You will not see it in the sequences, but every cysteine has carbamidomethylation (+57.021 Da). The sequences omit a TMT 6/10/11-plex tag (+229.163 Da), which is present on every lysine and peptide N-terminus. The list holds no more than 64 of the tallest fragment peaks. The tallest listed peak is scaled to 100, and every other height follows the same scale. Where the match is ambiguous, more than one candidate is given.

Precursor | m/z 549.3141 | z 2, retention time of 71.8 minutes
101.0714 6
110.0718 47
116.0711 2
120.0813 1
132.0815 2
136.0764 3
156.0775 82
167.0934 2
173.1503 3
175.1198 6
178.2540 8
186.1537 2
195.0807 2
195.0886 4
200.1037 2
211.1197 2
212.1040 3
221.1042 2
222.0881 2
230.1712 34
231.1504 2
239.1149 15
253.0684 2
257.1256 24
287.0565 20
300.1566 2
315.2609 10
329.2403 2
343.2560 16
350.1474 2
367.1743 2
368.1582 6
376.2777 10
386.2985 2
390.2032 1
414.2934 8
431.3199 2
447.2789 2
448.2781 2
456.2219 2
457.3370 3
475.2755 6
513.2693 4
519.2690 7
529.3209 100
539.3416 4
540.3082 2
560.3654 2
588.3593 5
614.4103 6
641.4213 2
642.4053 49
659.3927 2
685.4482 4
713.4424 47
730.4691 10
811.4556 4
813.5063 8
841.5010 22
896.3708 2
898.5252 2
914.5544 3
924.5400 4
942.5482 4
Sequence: IADIAQTH
ID confidence: confident
Modifications: only the fixed ones
Chemical formula: C45[13C]4H81N12[15N]O15
Explained intensity: 78%
Bonds covered: 7 of 7
Protein: Glycolate oxidase iron-sulfur subunit (Dhaf_4517, B8FWM0)
Protein positions: 376-383
Organism: Desulfitobacterium hafniense
Measured neutral mass: 1096.614 Da
Termini: one end was not made by the enzyme
Stretches of unproven order: none
Peaks accounted for:
m/z 101.07: imm(Q)
m/z 110.07: imm(H)
m/z 156.08: y1
m/z 200.10: internal AQ
m/z 230.17: cleaved tag
m/z 239.11: y2-18
m/z 257.13: y2
m/z 300.16: internal ADI
m/z 315.26: a1
m/z 343.26: b1
m/z 367.17: y3-18
m/z 368.16: y3-17
m/z 386.30: a2
m/z 414.29: b2
m/z 456.22: y4
m/z 529.32: b3
m/z 540.31: p-18^2
m/z 614.41: a4
m/z 642.41: b4
m/z 685.45: a5
m/z 713.44: b5
m/z 813.51: a6
m/z 841.50: b6
m/z 914.55: a7
m/z 924.54: b7-18
m/z 942.55: b7

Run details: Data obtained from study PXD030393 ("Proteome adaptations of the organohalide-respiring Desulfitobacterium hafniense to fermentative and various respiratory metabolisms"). Sampled organism(s): Desulfitobacterium hafniense DCB-2. Sample conditions: strain: DCB-2; material: cells; extract: OFF-Gel peptide fraction; fraction: 05. The protease here was trypsin. Instrument: Orbitrap Fusion Lumos (fragmentation by HCD).